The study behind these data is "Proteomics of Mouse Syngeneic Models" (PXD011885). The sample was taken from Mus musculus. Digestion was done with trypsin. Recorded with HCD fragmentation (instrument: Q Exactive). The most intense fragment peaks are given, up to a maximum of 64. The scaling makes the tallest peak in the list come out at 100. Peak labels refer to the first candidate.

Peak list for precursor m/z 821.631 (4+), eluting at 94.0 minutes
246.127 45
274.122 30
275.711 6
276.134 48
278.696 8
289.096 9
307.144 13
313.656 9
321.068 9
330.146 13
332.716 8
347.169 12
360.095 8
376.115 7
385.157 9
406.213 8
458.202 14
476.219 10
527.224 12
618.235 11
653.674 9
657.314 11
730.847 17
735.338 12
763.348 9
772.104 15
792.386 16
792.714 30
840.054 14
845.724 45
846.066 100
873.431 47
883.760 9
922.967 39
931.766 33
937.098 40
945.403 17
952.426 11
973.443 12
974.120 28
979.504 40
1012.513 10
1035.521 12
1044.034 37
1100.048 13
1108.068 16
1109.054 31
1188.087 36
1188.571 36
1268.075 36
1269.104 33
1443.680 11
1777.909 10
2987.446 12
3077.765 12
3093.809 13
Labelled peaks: {"307.144": "y(2) +C(cam)K", "406.213": "y(3) +V", "657.314": "y(5) +HN", "945.403": "y(7) +C(cam)Q", "873.431": "y(14)++", "922.967": "y(15)++ +V", "979.504": "y(16)++ +L", "1044.034": "y(17)++ +E", "1108.068": "y(18)++ +Q", "1188.087": "y(19)++ +C(cam)", "792.386": "y(19)+++", "1268.075": "y(20)++ +C(cam)", "845.724": "y(20)+++", "476.219": "b(4)", "1035.521": "y(17)-NH3++", "330.146": "b(3)-H2O", "458.202": "b(4)-H2O", "618.235": "b(5)-H2O", "347.169": "int(AFQ)", "792.714": "y(19)+++ 13C", "846.066": "y(20)+++ 13C"}
Best candidate: EAFQC(cam)IC(cam)C(cam)QELVFRPVTTVC(cam)QHNVC(cam)K, 0.90
Molecular formula: C138H219N41O42S5
Cleavages seen: 12 of 25
From protein: E3 ubiquitin-protein ligase UHRF1 (Uhrf1, Q8VDF2)
Species: Mus musculus
Observed mass: 3282.495 Da